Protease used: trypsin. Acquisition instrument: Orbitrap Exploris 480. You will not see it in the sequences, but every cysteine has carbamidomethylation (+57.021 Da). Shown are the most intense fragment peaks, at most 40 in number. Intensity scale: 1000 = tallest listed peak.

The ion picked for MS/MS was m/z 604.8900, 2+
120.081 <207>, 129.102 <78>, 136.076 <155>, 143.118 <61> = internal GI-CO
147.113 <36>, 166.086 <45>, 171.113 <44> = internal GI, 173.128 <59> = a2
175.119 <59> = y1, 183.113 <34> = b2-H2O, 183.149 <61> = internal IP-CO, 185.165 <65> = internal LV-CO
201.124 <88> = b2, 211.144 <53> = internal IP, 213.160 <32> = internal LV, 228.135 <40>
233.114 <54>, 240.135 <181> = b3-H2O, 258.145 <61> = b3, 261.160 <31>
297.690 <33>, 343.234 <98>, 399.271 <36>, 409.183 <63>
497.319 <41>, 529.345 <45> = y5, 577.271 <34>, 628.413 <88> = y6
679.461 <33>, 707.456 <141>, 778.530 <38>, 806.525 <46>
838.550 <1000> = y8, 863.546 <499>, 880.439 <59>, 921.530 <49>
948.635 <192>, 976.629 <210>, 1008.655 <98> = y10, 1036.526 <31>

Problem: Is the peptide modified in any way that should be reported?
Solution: No, none.

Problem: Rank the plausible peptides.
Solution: VTGIPLVALAVR
Certainty: firm
Not ruled out: none in contention

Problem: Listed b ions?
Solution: b2 and b3.